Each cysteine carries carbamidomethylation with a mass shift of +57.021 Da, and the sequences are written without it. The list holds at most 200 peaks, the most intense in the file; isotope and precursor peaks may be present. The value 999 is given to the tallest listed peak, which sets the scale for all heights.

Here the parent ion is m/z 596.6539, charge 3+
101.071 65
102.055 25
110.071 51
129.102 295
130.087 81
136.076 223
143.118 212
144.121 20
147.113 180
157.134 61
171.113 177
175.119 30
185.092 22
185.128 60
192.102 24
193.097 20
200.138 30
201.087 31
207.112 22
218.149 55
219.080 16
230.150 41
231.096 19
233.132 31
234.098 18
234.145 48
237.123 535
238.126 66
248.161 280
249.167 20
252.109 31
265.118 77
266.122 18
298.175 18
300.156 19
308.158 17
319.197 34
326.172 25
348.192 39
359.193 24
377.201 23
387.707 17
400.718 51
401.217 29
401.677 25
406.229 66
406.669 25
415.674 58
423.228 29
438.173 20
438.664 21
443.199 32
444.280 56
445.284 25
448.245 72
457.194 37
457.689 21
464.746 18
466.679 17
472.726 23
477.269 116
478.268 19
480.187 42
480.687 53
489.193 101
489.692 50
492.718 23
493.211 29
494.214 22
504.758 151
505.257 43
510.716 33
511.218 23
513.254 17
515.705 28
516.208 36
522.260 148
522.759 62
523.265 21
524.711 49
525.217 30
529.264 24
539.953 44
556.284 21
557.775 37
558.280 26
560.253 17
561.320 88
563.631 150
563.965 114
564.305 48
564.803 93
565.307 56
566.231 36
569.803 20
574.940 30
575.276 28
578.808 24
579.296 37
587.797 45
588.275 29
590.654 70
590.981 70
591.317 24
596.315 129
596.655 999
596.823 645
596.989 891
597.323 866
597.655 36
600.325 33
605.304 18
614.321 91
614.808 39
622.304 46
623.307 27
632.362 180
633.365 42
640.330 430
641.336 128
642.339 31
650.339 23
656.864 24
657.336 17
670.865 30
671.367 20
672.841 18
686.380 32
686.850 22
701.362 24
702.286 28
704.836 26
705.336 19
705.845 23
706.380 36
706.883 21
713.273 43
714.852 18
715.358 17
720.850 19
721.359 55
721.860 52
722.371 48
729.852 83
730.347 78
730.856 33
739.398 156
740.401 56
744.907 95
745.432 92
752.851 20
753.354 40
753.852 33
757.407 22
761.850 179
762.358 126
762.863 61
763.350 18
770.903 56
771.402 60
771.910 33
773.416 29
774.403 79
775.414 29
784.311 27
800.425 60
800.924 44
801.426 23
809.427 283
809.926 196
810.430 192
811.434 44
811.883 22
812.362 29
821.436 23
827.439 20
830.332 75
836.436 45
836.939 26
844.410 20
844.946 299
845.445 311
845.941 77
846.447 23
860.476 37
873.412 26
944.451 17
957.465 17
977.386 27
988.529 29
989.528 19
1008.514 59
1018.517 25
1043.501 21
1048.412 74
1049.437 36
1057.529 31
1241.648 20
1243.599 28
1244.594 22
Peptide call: VAETRKDQDIAIAETK
Match probability: 99%
Modifications: none | Elemental formula: C75H130N22O28 | Monoisotopic mass: 1786.9425 Da | Precursor error: -1.5 ppm | Matched intensity: 50% | Bonds covered: 12 of 15 | Precursor neutral mass: 1786.940 Da | Residues the ladder does not order: T4-D7
Interpreted peaks:
y1: 147.113
y2: 248.161
y3: 377.201
y4: 448.245
y5: 561.320
y6: 632.362
y8: 860.476
y9: 988.529
y13++: 744.907
y14++: 809.427
y14+++: 539.953
y15++: 844.946
y15+++: 563.631
b2: 171.113
b3: 300.156
b7: 800.425
b7++: 400.718
b8++: 464.746
b9: 1043.501
b9++: 522.260
b10++: 578.808
b11++: 614.321
b12++: 670.865
b13++: 706.380
b14++: 770.903
y1-H2O: 129.102
y1-NH3: 130.087
y2-H2O: 230.150
y3-H2O: 359.193
y15-NH3++: 836.436
b9-H2O++: 513.254
b10-H2O++: 569.803
a2: 143.118
p-H2O+++: 590.654
p-NH3+++: 590.981
p+++: 596.655
imm Q: 101.071
imm E: 102.055
a2 isotope: 144.121
y2 isotope: 249.167
b7++ isotope: 401.217
b9++ isotope: 522.759
b9++ 2nd isotope: 523.265
y15+++ isotope: 563.965
p-NH3+++ isotope: 591.317
p+++ isotope: 596.989
p+++ 2nd isotope: 597.323
p+++ 3rd isotope: 597.655
y6 isotope: 633.365
b12++ isotope: 671.367
b13++ isotope: 706.883
b14++ isotope: 771.402
b14++ 2nd isotope: 771.910
b7 isotope: 801.426
y14++ isotope: 809.926
y15-NH3++ isotope: 836.939
y15++ isotope: 845.445
y15++ 2nd isotope: 845.941
y15++ 3rd isotope: 846.447
y9 isotope: 989.528
Looks chimeric with: TYGGHGEQM(+15.99)AVYASTAK (3+), giving y2 218.149, b2 265.118, y3 319.197, y4 406.229, y5 477.269, y6 640.330, b7 702.286, y7 739.398, y8 810.430, b9 977.386, b10 1048.412

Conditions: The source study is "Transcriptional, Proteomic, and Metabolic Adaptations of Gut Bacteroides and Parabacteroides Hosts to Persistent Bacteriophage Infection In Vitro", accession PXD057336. Proteolysis: trypsin. Instrument and fragmentation method: Orbitrap Exploris 480, HCD.